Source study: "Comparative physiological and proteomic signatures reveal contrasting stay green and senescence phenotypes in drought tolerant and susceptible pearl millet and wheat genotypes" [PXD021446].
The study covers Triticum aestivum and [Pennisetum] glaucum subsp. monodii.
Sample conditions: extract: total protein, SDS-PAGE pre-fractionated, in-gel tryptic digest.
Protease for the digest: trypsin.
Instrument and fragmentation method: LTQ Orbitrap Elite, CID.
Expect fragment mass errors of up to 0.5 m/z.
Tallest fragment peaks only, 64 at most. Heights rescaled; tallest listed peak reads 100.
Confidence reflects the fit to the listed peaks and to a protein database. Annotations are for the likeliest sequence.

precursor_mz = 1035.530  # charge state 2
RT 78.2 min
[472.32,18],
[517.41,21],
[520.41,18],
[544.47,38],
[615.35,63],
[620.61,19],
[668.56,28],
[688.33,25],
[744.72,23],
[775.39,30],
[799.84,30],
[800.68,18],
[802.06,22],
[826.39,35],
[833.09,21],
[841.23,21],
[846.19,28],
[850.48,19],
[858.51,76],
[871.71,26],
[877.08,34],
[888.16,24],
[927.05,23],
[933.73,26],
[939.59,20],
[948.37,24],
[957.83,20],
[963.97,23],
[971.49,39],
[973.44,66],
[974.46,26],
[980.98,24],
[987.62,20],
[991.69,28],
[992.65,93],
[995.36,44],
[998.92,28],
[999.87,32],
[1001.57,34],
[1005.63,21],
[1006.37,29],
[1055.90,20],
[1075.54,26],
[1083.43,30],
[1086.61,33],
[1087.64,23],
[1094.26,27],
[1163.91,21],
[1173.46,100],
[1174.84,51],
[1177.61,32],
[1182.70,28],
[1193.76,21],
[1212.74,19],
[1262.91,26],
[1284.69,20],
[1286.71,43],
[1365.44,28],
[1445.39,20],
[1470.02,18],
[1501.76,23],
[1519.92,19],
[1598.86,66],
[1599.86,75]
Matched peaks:
y5 544.47
y6 615.35
y8 858.51
y9 973.44
y10 1086.61
y11 1173.46
y12 1286.71
y14 1501.76
y15 1598.86
y15²⁺ 799.84
b5 472.32
b12 1212.74
y9 iso1 974.46
y10 iso1 1087.64
y15 iso1 1599.86
Candidate peptides:
- IGATEPSQLSIDQN[+0.9840]AQGLAR: likely, 75%
- IGATEPSQLSIDQ[+0.9840]NAQGLAR: unlikely, 15%
The peaks do not settle the modification site.